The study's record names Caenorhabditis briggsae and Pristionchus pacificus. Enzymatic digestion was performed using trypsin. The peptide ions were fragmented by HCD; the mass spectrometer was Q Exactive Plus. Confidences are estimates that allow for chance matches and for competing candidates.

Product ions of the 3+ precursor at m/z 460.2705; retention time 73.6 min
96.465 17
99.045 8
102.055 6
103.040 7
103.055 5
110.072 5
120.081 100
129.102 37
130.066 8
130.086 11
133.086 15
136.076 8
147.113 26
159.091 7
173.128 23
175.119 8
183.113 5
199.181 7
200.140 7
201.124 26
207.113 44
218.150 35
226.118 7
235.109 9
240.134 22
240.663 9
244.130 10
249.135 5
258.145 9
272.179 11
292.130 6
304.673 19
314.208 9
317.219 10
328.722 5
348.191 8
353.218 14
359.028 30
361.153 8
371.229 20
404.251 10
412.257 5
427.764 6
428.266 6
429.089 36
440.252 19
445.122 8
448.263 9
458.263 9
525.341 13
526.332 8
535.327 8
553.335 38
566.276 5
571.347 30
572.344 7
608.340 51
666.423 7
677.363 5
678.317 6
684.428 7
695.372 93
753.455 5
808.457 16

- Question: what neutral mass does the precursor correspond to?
  With 1.00728 as the proton mass, (m/z − 1.00728) × 3 = 1377.790 Da.

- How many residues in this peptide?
  The peptide has 13 residues.

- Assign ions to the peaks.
  102.06	a1
120.08	immonium F
129.10	y1-18
130.09	y1-17
147.11	y1
200.14	y2-18
201.12	y2-17
207.11	int. SF-28
218.15	y2
226.12	int. GSV-18
235.11	int. SF
240.13	b2-18
244.13	int. GSV
258.15	b2
292.13	int. SFG
304.67	y6^2+
314.21	int. TVL
317.22	y3
348.19	y7^2+
404.25	y4
440.25	b4-18
458.26	b4
553.34	b5-18
571.35	b5
608.34	y6
666.42	b6-18
677.36	y7-18
684.43	b6
695.37	y7
753.46	b7-18
808.46	y8

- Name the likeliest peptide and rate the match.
  EKTVLLSFGSVAK, probability 99%